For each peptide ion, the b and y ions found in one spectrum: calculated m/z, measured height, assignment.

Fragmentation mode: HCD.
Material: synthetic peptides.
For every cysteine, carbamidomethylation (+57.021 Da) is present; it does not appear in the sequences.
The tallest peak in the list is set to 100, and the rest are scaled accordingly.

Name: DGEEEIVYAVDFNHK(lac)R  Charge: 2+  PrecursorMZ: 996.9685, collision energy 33
* mass_to_charge 173.06; rel_int 27; annotation b2
* mass_to_charge 175.12; rel_int 68; annotation y1
* mass_to_charge 302.10; rel_int 72; annotation b3
* mass_to_charge 431.14; rel_int 39; annotation b4
* mass_to_charge 560.18; rel_int 85; annotation b5
* mass_to_charge 673.27; rel_int 29; annotation b6
* mass_to_charge 773.41; rel_int 92; annotation y5
* mass_to_charge 888.43; rel_int 34; annotation y6
* mass_to_charge 987.50; rel_int 37; annotation y7
* mass_to_charge 1058.54; rel_int 72; annotation y8
* mass_to_charge 1221.60; rel_int 100; annotation y9
* mass_to_charge 1320.67; rel_int 62; annotation y10
* mass_to_charge 1433.75; rel_int 18; annotation y11

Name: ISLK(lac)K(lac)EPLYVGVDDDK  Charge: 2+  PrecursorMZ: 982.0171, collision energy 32
* mass_to_charge 147.11; rel_int 17; annotation y1
* mass_to_charge 201.12; rel_int 25; annotation b2
* mass_to_charge 262.14; rel_int 18; annotation y2
* mass_to_charge 314.21; rel_int 33; annotation b3
* mass_to_charge 377.17; rel_int 7; annotation y3
* mass_to_charge 492.19; rel_int 17; annotation y4
* mass_to_charge 514.32; rel_int 31; annotation b4
* mass_to_charge 527.31; rel_int 1; annotation b8++
* mass_to_charge 591.26; rel_int 11; annotation y5
* mass_to_charge 625.30; rel_int 3; annotation y11++
* mass_to_charge 648.28; rel_int 70; annotation y6
* mass_to_charge 714.44; rel_int 7; annotation b5
* mass_to_charge 747.35; rel_int 33; annotation y7
* mass_to_charge 825.42; rel_int 15; annotation y13++
* mass_to_charge 843.48; rel_int 4; annotation b6
* mass_to_charge 851.45; rel_int 1; annotation b14++
* mass_to_charge 881.96; rel_int 4; annotation y14++
* mass_to_charge 908.96; rel_int 4; annotation b15++
* mass_to_charge 910.42; rel_int 35; annotation y8
* mass_to_charge 1023.50; rel_int 5; annotation y9
* mass_to_charge 1053.62; rel_int 1; annotation b8
* mass_to_charge 1120.55; rel_int 100; annotation y10
* mass_to_charge 1216.68; rel_int 1; annotation b9
* mass_to_charge 1249.59; rel_int 34; annotation y11
* mass_to_charge 1449.71; rel_int 49; annotation y12
* mass_to_charge 1649.83; rel_int 2; annotation y13

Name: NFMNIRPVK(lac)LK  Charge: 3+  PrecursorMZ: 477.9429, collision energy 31
* mass_to_charge 147.11; rel_int 56; annotation y1
* mass_to_charge 260.20; rel_int 19; annotation y2
* mass_to_charge 262.12; rel_int 21; annotation b2
* mass_to_charge 328.72; rel_int 1; annotation y5++
* mass_to_charge 393.16; rel_int 5; annotation b3
* mass_to_charge 406.77; rel_int 13; annotation y6++
* mass_to_charge 437.22; rel_int 2; annotation b7++
* mass_to_charge 460.31; rel_int 47; annotation y3
* mass_to_charge 463.31; rel_int 18; annotation y7++
* mass_to_charge 520.33; rel_int 97; annotation y8++
* mass_to_charge 559.38; rel_int 1; annotation y4
* mass_to_charge 585.85; rel_int 100; annotation y9++
* mass_to_charge 656.43; rel_int 14; annotation y5
* mass_to_charge 659.39; rel_int 32; annotation y10++
* mass_to_charge 1039.66; rel_int 3; annotation y8

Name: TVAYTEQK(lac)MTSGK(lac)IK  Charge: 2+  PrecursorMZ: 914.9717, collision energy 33
* mass_to_charge 147.11; rel_int 18; annotation y1
* mass_to_charge 201.12; rel_int 100; annotation b2
* mass_to_charge 260.20; rel_int 17; annotation y2
* mass_to_charge 272.16; rel_int 78; annotation b3
* mass_to_charge 435.22; rel_int 8; annotation b4
* mass_to_charge 460.31; rel_int 16; annotation y3
* mass_to_charge 517.33; rel_int 31; annotation y4
* mass_to_charge 518.79; rel_int 1; annotation y8++
* mass_to_charge 536.27; rel_int 3; annotation b5
* mass_to_charge 582.82; rel_int 3; annotation y9++
* mass_to_charge 604.37; rel_int 43; annotation y5
* mass_to_charge 665.31; rel_int 1; annotation b6
* mass_to_charge 705.41; rel_int 64; annotation y6
* mass_to_charge 779.40; rel_int 1; annotation y12++
* mass_to_charge 793.37; rel_int 6; annotation b7
* mass_to_charge 836.45; rel_int 83; annotation y7
* mass_to_charge 993.49; rel_int 3; annotation b8
* mass_to_charge 1036.57; rel_int 55; annotation y8
* mass_to_charge 1164.63; rel_int 34; annotation y9
* mass_to_charge 1293.67; rel_int 38; annotation y10
* mass_to_charge 1394.72; rel_int 56; annotation y11
* mass_to_charge 1557.78; rel_int 15; annotation y12
* mass_to_charge 1628.82; rel_int 18; annotation y13

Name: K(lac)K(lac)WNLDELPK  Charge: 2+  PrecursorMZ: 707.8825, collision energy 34
* mass_to_charge 147.11; rel_int 24; annotation y1
* mass_to_charge 244.17; rel_int 100; annotation y2
* mass_to_charge 357.25; rel_int 15; annotation y3
* mass_to_charge 401.24; rel_int 44; annotation b2
* mass_to_charge 486.29; rel_int 15; annotation y4
* mass_to_charge 587.32; rel_int 15; annotation b3
* mass_to_charge 601.32; rel_int 9; annotation y5
* mass_to_charge 701.36; rel_int 9; annotation b4
* mass_to_charge 714.40; rel_int 9; annotation y6
* mass_to_charge 814.45; rel_int 5; annotation b5
* mass_to_charge 828.45; rel_int 33; annotation y7
* mass_to_charge 929.47; rel_int 5; annotation b6
* mass_to_charge 1014.53; rel_int 71; annotation y8
* mass_to_charge 1058.52; rel_int 4; annotation b7
* mass_to_charge 1171.60; rel_int 2; annotation b8
* mass_to_charge 1214.64; rel_int 16; annotation y9

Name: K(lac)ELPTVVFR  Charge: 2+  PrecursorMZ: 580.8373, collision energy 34
* mass_to_charge 175.12; rel_int 10; annotation y1
* mass_to_charge 322.19; rel_int 4; annotation y2
* mass_to_charge 330.17; rel_int 42; annotation b2
* mass_to_charge 359.72; rel_int 7; annotation y6++
* mass_to_charge 416.26; rel_int 1; annotation y7++
* mass_to_charge 421.26; rel_int 7; annotation y3
* mass_to_charge 443.25; rel_int 21; annotation b3
* mass_to_charge 520.32; rel_int 5; annotation y4
* mass_to_charge 540.30; rel_int 1; annotation b4
* mass_to_charge 621.37; rel_int 8; annotation y5
* mass_to_charge 718.42; rel_int 100; annotation y6
* mass_to_charge 831.51; rel_int 47; annotation y7
* mass_to_charge 960.55; rel_int 16; annotation y8